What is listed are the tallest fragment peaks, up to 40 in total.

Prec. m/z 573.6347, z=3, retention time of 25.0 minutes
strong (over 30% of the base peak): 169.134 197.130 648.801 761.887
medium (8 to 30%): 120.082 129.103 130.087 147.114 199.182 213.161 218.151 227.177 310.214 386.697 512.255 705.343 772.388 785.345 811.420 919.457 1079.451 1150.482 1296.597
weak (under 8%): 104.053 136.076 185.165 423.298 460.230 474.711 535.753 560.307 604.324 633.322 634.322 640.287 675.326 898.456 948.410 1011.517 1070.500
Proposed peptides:
1. PVLLPESERADYMAK [99%]
Modified residues: none | Theoretical neutral mass: 1717.8709 Da | Error: +6.6 ppm | Matched intensity: 78% | Cleavages seen: 8 of 14 | Protein's organism: Acididesulfobacillus acetoxydans | Neutral mass: 1717.882 Da | Stretches of unproven order: P5-E6, S7-D11, Y12-M13
Fragment assignments: 104.053 is Imm-M, 129.103 is y1-H2O, 130.087 is y1-NH3, 136.076 is Imm-Y, 147.114 is y1, 169.134 is a2, 185.165 is internal VL-CO, 197.130 is b2, 199.182 is internal LL-CO, 213.161 is internal VL, 218.151 is y2, 227.177 is internal LL, 310.214 is b3, 423.298 is b4, 512.255 is y4, 535.753 is y9²⁺, 604.324 is b11²⁺, 640.287 is y11-NH3²⁺, 648.801 is y11²⁺, 705.343 is y12²⁺, 761.887 is y13²⁺, 811.420 is y14²⁺, 1070.500 is y9, 1296.597 is y11

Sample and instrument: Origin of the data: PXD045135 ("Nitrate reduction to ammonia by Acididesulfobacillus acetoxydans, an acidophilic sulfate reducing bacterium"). Sample source (organism): Acididesulfobacillus acetoxydans. The sample: strain: DSM 29876; material: cells; medium: anoxic basal medium with glycerol and yeast extract; time: mid-exponential phase; treatment: sulfate as electron acceptor (20 mM sulfate). Proteins were subjected to digestion with trypsin. Precursors were fragmented using HCD; instrument: Orbitrap Exploris 480.